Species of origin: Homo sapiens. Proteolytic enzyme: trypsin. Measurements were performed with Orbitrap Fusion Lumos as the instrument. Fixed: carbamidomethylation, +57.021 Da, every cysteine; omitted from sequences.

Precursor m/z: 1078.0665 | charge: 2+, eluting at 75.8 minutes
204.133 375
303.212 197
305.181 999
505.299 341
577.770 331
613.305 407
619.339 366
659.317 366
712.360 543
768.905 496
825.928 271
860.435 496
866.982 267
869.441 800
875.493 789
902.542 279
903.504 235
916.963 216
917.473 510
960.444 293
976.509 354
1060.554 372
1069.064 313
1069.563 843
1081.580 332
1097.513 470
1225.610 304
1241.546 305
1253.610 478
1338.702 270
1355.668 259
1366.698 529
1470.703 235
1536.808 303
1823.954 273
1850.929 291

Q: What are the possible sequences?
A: FEEPRPGFHGVLGINSITGK - confident, 99%

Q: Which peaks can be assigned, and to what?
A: 204.133 = y2 +GK; 305.181 = y3 +T; 505.299 = y5 +SI; 619.339 = y6 +N; 902.542 = y9 +LGI; 875.493 = y17++; 659.317 = b5; 960.444 = b8 +PGF; 1097.513 = b9 +H; 577.770 = b10++ +G; 1253.610 = b11 +V; 1366.698 = b12 +L; 712.360 = b13++ +G; 1536.808 = b14 +I; 768.905 = b14++; 825.928 = b15++ +N; 869.441 = b16++ +S; 1850.929 = b17 +I; 976.509 = b18++ +T; 866.982 = y17-NH3++; 860.435 = b16-H2O++; 916.963 = b17-H2O++; 917.473 = b17-NH3++; 1225.610 = a11; 1338.702 = a12; 1069.064 = precursor-H2O++; 1069.563 = precursor-NH3++

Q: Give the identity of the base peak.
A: m/z 305.181: y3, the last 3 residues (TGK), charge 1+.

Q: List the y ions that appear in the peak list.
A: y2, y3, y5, y6, y9 and y17.

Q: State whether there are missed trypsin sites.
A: It has none.

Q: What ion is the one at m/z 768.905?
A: The peak at m/z 768.905 is the ion b14++, which here means the first 14 residues (FEEPRPGFHGVLGI), charge 2+.